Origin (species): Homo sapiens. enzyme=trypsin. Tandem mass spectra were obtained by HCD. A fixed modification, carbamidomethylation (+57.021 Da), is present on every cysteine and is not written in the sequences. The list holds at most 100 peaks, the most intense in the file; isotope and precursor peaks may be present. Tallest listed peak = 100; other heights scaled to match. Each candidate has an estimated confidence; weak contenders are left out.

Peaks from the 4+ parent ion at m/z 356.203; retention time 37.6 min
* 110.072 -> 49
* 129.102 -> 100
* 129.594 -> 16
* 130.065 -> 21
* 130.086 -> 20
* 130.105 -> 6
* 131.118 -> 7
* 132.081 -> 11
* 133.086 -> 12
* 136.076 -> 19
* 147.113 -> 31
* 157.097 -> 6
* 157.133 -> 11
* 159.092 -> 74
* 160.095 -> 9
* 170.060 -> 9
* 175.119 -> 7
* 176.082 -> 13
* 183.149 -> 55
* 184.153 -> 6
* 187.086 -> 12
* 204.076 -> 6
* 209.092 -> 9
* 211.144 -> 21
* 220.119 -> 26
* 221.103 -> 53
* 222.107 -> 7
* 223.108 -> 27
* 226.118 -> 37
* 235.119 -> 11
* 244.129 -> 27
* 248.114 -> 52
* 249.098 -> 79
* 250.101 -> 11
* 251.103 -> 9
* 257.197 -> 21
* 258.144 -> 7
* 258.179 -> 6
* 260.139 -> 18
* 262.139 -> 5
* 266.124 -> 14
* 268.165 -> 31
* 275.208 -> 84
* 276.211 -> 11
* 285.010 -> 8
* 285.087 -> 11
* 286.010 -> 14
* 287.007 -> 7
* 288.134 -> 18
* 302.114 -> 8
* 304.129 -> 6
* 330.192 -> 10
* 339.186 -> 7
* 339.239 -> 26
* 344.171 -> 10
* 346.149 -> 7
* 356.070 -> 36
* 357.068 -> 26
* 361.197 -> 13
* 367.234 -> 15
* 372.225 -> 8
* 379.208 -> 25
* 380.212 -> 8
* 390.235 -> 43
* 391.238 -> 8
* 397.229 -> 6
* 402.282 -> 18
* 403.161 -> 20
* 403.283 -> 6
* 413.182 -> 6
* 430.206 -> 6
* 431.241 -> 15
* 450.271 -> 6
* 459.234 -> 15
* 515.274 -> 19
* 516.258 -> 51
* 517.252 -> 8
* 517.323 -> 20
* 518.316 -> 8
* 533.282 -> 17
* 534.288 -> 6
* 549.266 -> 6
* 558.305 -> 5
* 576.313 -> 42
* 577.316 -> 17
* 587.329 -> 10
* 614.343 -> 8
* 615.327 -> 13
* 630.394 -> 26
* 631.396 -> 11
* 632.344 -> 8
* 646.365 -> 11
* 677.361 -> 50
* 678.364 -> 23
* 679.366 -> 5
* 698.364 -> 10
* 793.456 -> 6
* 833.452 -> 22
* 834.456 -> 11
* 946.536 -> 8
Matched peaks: {"110.072": "imm(H)", "129.102": "y(1)-H2O", "129.594": "y(2)-NH3++", "130.086": "y(1)-NH3", "147.113": "y(1)", "159.092": "imm(W)", "160.095": "imm(W) isotope", "257.197": "y(2)-H2O", "258.144": "internal GVT", "258.179": "y(2)-NH3", "268.165": "internal PLG", "275.208": "y(2)", "276.211": "y(2) isotope", "339.186": "y(5)++", "361.197": "b(3)-H2O", "367.234": "internal PLGV", "372.225": "y(3)-H2O", "379.208": "b(3)", "380.212": "b(3) isotope", "390.235": "y(3)", "391.238": "y(3) isotope", "403.161": "internal TWD", "430.206": "internal WDK", "459.234": "b(4)-NH3", "558.305": "y(4)-H2O", "576.313": "y(4)", "577.316": "y(4) isotope", "646.365": "b(6)", "677.361": "y(5)", "678.364": "y(5) isotope", "679.366": "y(5) 2nd isotope", "833.452": "y(7)", "834.456": "y(7) isotope", "946.536": "y(8)"}
Match: LQHPLGVTWDKK
Estimated probability: 99%
Other possibilities: none
Modifications: none
Explained intensity: 43%
Backbone bonds with an ion: 9 of 11
From protein: NHL repeat-containing protein 2 (NHLRC2, Q8NBF2)
Location: 474-485
Neutral mass: 1420.783 Da
Order taken from the database: L1-H3